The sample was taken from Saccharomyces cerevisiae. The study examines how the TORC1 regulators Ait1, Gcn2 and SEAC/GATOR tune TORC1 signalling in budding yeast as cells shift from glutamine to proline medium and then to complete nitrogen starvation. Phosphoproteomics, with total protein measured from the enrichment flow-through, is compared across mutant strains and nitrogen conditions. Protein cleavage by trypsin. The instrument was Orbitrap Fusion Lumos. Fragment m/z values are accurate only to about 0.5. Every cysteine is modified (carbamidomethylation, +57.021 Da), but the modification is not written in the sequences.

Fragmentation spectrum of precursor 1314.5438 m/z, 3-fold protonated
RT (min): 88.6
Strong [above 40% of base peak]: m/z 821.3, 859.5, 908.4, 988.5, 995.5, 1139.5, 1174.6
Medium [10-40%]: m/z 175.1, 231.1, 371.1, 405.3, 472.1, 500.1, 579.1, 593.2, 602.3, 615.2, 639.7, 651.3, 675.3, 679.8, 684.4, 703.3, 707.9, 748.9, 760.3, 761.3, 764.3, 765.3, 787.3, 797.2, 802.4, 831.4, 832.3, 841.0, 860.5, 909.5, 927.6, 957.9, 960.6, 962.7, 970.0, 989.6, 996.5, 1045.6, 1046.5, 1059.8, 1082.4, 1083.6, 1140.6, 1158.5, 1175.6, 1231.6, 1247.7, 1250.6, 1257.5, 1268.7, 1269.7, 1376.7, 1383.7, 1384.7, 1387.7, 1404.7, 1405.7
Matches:
  TRDTQTGVEGETEIGSDEEDS[+79.9663]IEDEGSSSGGNSTTER (0.65)
  TRDTQTGVEGETEIGS[+79.9663]DEEDSIEDEGSSSGGNSTTER (0.30)
Source protein: Metal homeostatis protein BSD2 (BSD2, P38356)
Taxon: Saccharomyces cerevisiae
Neutral mass: 3940.610 Da
Ions assigned under the best match:
- 1139.5: y12
- 908.4: y9
- 1174.6: b11
- 995.5: y10
- 988.5: b9
- 821.3: y8
- 859.5: b8
- 831.4: b16(2+)
- 1140.6: y12 M+1
- 1268.7: y13
- 1404.7: b13
- 989.6: b9 M+1
- 1082.4: y11
- 909.5: y9 M+1
- 860.5: b8 M+1
- 996.5: y10 M+1
- 602.3: b5
- 760.3: b7
- 764.3: y7
- 1383.7: y14
- 405.3: y3
- 1257.5: b12-H2O
- 1405.7: b13 M+1
- 175.1: y1
- 675.3: a6
- 703.3: b6
- 970.0: y19-H3PO4(2+)
- 593.2: y5
- 1175.6: b11 M+1
- 761.3: b7 M+1
- 765.3: y7 M+1
- 1387.7: b13-NH3
- 1045.6: b10
- 1250.6: y13-H2O